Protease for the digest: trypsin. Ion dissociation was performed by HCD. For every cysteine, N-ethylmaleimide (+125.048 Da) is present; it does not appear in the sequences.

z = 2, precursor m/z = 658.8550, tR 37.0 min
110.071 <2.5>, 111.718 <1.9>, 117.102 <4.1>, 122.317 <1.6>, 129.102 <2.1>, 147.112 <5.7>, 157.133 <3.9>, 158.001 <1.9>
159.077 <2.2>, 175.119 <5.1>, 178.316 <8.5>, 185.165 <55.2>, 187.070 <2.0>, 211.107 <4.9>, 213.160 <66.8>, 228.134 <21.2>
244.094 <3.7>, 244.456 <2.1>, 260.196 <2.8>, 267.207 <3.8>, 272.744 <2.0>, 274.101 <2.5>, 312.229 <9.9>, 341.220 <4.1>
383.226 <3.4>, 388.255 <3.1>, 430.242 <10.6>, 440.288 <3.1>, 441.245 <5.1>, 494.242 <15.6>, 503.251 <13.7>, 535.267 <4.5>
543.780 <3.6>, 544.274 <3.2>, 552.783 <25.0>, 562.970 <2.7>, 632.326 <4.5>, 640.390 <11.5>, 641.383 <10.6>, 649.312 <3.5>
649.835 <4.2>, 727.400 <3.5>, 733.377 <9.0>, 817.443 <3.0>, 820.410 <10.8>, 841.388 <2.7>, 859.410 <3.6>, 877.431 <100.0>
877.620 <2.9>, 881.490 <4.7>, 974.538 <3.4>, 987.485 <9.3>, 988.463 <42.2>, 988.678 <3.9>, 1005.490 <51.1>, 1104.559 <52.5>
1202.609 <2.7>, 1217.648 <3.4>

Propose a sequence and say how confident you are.
VLVQGSTEDQLK (confidence 99%)

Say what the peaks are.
{"y1-H2O": 129.102, "y1": 147.112, "a2": 185.165, "b2": 213.160, "internal VQ": 228.134, "internal DQ": 244.094, "y2": 260.196, "b3": 312.229, "internal LVQ": 341.220, "y3": 388.255, "b4": 440.288, "y9-H2O^2": 494.242, "y9^2": 503.251, "y10-H2O^2": 543.780, "y10-NH3^2": 544.274, "y10^2": 552.783, "y5": 632.326, "y6": 733.377, "y7": 820.410, "y8-H2O": 859.410, "y8": 877.431, "y9-H2O": 987.485, "y9-NH3": 988.463, "y9": 1005.490, "y10": 1104.559, "y11": 1217.648}

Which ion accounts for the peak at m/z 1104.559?
What appears at m/z 1104.559 is y10, namely the last 10 residues (VQGSTEDQLK), charge 1+.

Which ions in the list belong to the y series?
y1, y2, y3, y5, y6, y7, y8, y9, y10 and y11.